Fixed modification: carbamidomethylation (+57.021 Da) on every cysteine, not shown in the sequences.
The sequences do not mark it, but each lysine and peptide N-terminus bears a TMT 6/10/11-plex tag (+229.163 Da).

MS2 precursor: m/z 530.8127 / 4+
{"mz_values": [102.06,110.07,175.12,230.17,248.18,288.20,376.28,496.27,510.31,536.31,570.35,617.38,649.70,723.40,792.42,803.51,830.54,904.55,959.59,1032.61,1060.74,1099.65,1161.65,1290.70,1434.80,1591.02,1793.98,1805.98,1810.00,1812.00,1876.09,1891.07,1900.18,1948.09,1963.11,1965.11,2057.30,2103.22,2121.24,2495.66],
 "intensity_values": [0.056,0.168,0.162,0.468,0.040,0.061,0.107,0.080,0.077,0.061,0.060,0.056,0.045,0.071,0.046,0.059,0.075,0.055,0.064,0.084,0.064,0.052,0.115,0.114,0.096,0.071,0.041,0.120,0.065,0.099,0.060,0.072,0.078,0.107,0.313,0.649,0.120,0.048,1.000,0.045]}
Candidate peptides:
#1 SKETQEELNKAR | 0.99
Calculated monoisotopic mass: 2119.2206 Da | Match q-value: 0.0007 | From protein: Golgin subfamily A member 5 (GOLGA5, Q8TBA6) | Organism: Homo sapiens
Peaks accounted for: whole tag at 230.17, y1 at 175.12, b6 at 1161.65, b7 at 1290.70, b5 at 1032.61, y5 at 830.54, y6 at 959.59, y7-NH3++ at 536.31, b3 at 803.51, immonium E at 102.06, b4 at 904.55

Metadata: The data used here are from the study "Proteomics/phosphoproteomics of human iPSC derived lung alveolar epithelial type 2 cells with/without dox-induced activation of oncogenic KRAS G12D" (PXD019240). The biological source of the sample is Homo sapiens. The sample: strain: iPSC line with NKX2-1 GFP and SFTPC tdTomato reporters; material: iPSC-derived alveolar epithelial type 2 cells; genotype: doxycycline-inducible KRAS G12D in AAVS1; extract: whole proteome; tmt mix: doxycycline vs vehicle. For digestion, trypsin was used. Instrument used: Q Exactive HF-X. Charge deconvolution was applied to those fragments whose charge was readable.